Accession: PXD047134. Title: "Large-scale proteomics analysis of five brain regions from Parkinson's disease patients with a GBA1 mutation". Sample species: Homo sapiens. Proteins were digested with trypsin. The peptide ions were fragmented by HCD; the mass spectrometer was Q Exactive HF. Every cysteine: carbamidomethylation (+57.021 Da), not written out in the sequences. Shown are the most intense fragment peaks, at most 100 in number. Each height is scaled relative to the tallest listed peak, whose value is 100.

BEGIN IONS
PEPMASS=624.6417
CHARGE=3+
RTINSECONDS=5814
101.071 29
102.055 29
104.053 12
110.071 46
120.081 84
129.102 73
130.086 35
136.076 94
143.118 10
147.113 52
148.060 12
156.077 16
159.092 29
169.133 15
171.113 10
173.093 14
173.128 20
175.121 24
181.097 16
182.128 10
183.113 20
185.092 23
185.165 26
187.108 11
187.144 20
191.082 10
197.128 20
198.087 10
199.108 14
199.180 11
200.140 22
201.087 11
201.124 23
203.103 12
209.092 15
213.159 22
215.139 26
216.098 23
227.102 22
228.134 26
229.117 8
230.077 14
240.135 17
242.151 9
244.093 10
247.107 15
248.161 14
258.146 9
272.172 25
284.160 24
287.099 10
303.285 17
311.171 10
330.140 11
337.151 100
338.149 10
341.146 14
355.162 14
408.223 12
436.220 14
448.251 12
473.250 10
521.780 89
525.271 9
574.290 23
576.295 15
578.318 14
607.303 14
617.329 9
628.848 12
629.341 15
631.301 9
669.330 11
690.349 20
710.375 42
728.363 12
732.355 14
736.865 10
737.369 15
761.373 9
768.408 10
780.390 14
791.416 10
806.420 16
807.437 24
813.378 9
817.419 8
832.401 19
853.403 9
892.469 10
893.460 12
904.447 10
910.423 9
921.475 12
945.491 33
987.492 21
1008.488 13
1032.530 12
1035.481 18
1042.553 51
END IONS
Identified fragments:
y1 +R: 175.121
y4 +SVS: 448.251
y7 +TEI: 791.416
y8 +T: 892.469
y13(2+): 736.865
b2 +DN: 230.077
b3 +G: 287.099
b7: 728.363
imm(E): 102.055
imm(H): 110.071
y13(2+) isotope: 737.369
Candidates:
* DNGLNTLDHTTEISVSR [0.90]
Mods: none
Calculated monoisotopic mass: 1870.9021 Da
Mass error: +0.6 ppm
Matched intensity: 9%
Source protein: Dystrobrevin beta (DTNB, O60941)
Organism: Homo sapiens
Precursor neutral mass: 1870.903 Da